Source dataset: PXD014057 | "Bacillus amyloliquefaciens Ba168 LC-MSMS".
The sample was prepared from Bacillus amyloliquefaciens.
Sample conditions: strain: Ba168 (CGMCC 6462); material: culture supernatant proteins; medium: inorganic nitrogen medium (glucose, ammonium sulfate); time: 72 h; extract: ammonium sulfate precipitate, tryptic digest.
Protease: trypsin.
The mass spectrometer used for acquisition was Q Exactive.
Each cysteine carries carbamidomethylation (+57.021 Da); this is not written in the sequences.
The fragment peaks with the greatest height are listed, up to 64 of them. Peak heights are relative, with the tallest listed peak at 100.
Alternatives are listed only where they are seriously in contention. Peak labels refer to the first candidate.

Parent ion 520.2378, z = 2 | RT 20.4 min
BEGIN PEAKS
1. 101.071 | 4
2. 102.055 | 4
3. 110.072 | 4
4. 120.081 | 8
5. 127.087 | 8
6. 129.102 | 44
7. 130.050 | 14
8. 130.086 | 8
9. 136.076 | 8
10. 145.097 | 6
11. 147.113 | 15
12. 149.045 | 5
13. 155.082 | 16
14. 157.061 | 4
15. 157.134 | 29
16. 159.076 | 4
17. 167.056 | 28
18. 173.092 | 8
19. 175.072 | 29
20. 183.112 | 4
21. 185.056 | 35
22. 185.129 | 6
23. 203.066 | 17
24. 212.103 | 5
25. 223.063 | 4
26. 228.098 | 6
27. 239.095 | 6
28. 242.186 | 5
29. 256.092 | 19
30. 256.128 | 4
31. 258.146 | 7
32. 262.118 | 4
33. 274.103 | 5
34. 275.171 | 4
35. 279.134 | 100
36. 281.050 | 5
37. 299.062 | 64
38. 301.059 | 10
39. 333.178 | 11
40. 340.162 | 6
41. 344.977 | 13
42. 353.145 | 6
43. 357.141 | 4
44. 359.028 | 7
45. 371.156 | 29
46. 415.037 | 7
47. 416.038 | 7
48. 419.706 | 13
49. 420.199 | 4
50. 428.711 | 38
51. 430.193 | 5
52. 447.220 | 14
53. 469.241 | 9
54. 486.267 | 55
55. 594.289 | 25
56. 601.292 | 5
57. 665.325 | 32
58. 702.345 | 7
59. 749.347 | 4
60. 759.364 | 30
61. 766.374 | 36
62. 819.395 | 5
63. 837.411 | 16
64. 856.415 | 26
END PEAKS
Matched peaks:
- 147.113: y1 +K
- 333.178: y3 +GE
- 447.220: y4 +N
- 594.289: y5 +F
- 665.325: y6 +A
- 766.374: y7 +T
- 837.411: y8 +A
- 203.066: b2 +DS
- 274.103: b3 +A
- 129.102: y1-H2O
- 130.086: y1-NH3
- 258.146: y2-H2O
- 430.193: y4-NH3
- 749.347: y7-NH3
- 819.395: y8-H2O
- 185.056: b2-H2O
- 256.092: b3-H2O
- 357.141: b4-H2O
- 175.072: a2
- 102.055: immonium E
- 120.081: immonium F
Proposed peptides:
- DSATAFNGEK 99%
Chemical formula: C43H66N12O18 | Calculated mass: 1038.4618 Da | Precursor mass error: -0.7 ppm | Share of listed intensity explained: 35% | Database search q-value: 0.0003 | Species: Bacillus amyloliquefaciens | Order taken from the database: D1-S2, G8-E9
Probable second peptide in the scan: ALPGTDPNQK, charge 2, m/z 520.77; its peaks: b2 185.129, y2 275.171, y4 486.267, y5 601.292, y6 702.345, y7 759.364, y8 856.415